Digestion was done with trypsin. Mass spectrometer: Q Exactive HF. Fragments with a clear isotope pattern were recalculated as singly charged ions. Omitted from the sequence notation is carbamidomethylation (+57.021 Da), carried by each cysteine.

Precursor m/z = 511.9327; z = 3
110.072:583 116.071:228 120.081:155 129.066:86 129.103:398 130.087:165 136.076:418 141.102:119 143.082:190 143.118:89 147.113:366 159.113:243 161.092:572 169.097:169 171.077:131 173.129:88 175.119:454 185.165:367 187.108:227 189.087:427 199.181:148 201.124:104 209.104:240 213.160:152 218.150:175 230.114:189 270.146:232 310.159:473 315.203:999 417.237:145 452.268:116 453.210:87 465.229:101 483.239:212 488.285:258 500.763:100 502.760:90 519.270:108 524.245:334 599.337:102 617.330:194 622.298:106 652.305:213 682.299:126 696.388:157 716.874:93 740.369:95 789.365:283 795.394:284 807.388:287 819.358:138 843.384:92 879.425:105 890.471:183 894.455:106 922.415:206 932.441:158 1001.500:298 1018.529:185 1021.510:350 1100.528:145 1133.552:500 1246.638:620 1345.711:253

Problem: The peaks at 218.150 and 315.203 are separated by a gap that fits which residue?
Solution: For a gap of 97.053, the match is proline (P), with residue mass 97.053.

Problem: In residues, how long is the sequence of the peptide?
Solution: The peptide is 14 residues long.

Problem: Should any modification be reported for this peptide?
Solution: No modifications to list.

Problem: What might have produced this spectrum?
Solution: TSVLDQGHMLHPAK
Estimated probability: 0.99

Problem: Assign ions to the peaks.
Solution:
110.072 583 immonium H
116.071 228 n/a
120.081 155 n/a
129.066 86 n/a
129.103 398 y1-H2O
130.087 165 y1-NH3
136.076 418 n/a
141.102 119 int. PA-CO
143.082 190 n/a
143.118 89 n/a
147.113 366 y1
159.113 243 int. SV-CO
161.092 572 a2
169.097 169 int. PA
171.077 131 b2-H2O
173.129 88 n/a
175.119 454 n/a
185.165 367 int. VL-CO
187.108 227 int. SV
189.087 427 b2
199.181 148 n/a
201.124 104 y2-NH3
209.104 240 n/a
213.160 152 int. VL
218.150 175 y2
230.114 189 n/a
270.146 232 b3-H2O
310.159 473 n/a
315.203 999 y3
417.237 145 n/a
452.268 116 n/a
453.210 87 n/a
465.229 101 n/a
483.239 212 n/a
488.285 258 n/a
500.763 100 n/a
502.760 90 n/a
519.270 108 n/a
524.245 334 n/a
599.337 102 n/a
617.330 194 n/a
622.298 106 n/a
652.305 213 n/a
682.299 126 n/a
696.388 157 y6
716.874 93 y13²⁺
740.369 95 n/a
789.365 283 n/a
795.394 284 n/a
807.388 287 n/a
819.358 138 n/a
843.384 92 n/a
879.425 105 n/a
890.471 183 y8
894.455 106 n/a
922.415 206 n/a
932.441 158 n/a
1001.500 298 y9-NH3
1018.529 185 y9
1021.510 350 n/a
1100.528 145 n/a
1133.552 500 y10
1246.638 620 y11
1345.711 253 y12

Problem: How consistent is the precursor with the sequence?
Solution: Against the calculated m/z of 511.9329, the error is -0.4 ppm.

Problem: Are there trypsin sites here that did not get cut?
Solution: No, none.

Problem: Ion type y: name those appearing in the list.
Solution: y1, y2, y3, y6, y8, y9, y10, y11, y12 and y13.